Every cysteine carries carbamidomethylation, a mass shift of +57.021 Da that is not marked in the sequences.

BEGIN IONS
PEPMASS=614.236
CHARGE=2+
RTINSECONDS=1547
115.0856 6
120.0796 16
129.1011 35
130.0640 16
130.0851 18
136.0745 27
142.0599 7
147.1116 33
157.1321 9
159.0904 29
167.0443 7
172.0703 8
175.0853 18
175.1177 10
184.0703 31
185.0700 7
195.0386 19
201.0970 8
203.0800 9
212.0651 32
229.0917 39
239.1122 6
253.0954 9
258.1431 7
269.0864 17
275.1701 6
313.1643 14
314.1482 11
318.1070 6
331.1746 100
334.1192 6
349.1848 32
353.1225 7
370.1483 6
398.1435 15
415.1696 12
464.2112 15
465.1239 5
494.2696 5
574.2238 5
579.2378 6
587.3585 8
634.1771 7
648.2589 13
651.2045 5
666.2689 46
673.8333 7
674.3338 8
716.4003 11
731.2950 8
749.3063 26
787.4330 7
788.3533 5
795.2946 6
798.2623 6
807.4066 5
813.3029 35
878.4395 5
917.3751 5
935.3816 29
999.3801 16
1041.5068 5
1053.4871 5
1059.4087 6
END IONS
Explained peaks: y1-H2O at 129.10, y1-NH3 at 130.09, y1 at 147.11, immonium W at 159.09, a2 at 201.10, b2-NH3 at 212.07, b2 at 229.09, y2-H2O at 331.17, y2 at 349.18, b3-NH3 at 398.14, b3 at 415.17, y3 at 464.21, M(ox)SDD internal at 465.12, y4 at 579.24, y5-H2O at 648.26, y5 at 666.27, y6-CH4SO at 749.31, y6-H2O at 795.29, y6 at 813.30, y7-CH4SO at 935.38, y7 at 999.38
Proposed peptide: NNWM(ox)SDDW(ox)K
Assignment confidence: high
PTMs: oxidation on M4 and oxidation on W8
Elemental formula: C52H70N14O19S
Monoisotopic mass: 1226.4662 Da
Matched intensity: 58%
Backbone bonds with an ion: 7 of 8
Measured neutral mass: 1226.457 Da
Residues whose order the peaks leave open: none

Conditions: The sample material stems from Flavobacterium johnsoniae UW101. Protease for the digest: trypsin. Instrument used: Orbitrap Fusion Lumos.